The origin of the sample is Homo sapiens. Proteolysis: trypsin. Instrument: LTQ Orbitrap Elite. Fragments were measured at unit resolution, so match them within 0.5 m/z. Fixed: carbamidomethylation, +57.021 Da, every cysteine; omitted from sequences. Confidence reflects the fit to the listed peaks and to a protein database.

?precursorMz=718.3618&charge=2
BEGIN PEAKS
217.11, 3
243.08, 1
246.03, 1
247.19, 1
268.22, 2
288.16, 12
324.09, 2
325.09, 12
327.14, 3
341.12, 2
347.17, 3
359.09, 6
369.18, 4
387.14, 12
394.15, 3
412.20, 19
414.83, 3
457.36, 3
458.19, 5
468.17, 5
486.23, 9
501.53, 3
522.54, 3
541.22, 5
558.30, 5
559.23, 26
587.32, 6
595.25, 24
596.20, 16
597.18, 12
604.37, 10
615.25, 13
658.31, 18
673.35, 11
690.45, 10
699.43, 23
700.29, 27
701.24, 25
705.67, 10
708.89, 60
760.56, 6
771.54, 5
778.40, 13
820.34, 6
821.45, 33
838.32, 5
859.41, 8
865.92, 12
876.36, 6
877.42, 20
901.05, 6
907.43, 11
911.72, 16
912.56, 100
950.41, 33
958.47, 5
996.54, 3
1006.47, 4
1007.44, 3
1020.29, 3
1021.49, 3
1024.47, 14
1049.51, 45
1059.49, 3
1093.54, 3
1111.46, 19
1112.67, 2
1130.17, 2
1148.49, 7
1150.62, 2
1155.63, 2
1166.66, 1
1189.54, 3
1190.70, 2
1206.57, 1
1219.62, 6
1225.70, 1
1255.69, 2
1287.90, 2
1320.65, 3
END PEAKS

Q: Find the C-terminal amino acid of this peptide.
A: That is arginine (R).

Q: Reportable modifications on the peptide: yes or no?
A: Yes. Present: a heavy SILAC label on R13.

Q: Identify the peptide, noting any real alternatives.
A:
1) SEAVVEYVFSGSR(+6), secure, 99%

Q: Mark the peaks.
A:
precursor-H2O++ 708.89
y9 1049.51
y7 821.45
y8 950.41
y5 559.23
b8 877.42
b10 1111.46
y4 412.20
y6 658.31
b9 1024.47
b7 778.40
b6 615.25
b4 387.14
b3 288.16
y3 325.09
b5 486.23
b8-H2O 859.41
y10 1148.49
y11 1219.62
a4 359.09
a6 587.32
y5-H2O 541.22
a5 458.19
b5-H2O 468.17
b4-H2O 369.18
b9-H2O 1006.47
a9 996.54
b9-H2O M+1 1007.44
b2 217.11
b10-H2O 1093.54
y4-H2O 394.15
b12 1255.69
y2 268.22